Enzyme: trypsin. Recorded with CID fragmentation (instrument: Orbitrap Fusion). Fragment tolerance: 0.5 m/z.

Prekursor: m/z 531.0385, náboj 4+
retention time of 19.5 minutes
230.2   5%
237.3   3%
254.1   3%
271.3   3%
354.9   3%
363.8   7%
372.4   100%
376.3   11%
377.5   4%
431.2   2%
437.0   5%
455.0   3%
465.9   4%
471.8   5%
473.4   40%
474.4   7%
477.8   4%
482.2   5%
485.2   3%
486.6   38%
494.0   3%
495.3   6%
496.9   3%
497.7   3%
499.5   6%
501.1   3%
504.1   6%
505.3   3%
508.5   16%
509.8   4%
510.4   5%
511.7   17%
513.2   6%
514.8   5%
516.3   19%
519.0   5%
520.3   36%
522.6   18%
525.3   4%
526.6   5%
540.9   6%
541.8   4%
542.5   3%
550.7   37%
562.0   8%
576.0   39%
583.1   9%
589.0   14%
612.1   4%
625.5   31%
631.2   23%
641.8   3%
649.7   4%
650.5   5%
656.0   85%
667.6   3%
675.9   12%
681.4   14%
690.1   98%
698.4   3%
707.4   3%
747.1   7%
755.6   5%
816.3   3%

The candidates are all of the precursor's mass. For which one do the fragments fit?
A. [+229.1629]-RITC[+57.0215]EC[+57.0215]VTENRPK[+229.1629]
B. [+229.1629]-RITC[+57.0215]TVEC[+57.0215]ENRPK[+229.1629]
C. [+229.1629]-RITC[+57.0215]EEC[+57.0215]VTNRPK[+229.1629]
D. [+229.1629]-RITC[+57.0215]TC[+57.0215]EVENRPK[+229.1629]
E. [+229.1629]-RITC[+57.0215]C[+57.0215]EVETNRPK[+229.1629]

The answer is [+229.1629]-RITC[+57.0215]TC[+57.0215]EVENRPK[+229.1629], option D. For the b and y ions, the match counts are 15 for A, 17 for B, 14 for C, 19 for D and 13 for E.

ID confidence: near certain, 99%
Ion assignments: 372.4: y(4) 2+, 376.3: y(1), 473.4: y(2), 474.4: y(2) isotope, 486.6: y(6) 2+, 511.7: b(6) 2+, 550.7: y(7) 2+ or b(11) 3+, 576.0: b(7) 2+, 583.1: b(12) 3+, 625.5: b(8) 2+, 631.2: y(8) 2+, 690.1: b(9) 2+